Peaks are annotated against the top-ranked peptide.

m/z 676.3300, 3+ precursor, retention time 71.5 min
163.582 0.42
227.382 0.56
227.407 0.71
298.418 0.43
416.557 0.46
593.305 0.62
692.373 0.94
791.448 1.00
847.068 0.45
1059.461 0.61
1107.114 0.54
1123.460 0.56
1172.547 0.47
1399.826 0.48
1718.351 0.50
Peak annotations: b_6 at 593.305, b_7 at 692.373, b_8 at 791.448, y_11-CH4SO at 1059.461, y_11 at 1123.460, y_12-CH4SO at 1172.547
Putative peptide: HGIEGVVVIGGDGSYHGAM(ox)R
Confidence in the match: 60%
Other possibilities: something unlisted 40%
Measured neutral mass: 2025.968 Da

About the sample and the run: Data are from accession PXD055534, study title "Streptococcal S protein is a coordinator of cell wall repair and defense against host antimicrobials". Organism of origin: Streptococcus pneumoniae D39. The sample: strain: D39; material: cell lysate; medium: C+Y medium; time: exponential phase (OD600 0.2); extract: GFP-Trap pull-down. The sample was digested using trypsin. Instrument = Orbitrap Exploris 480.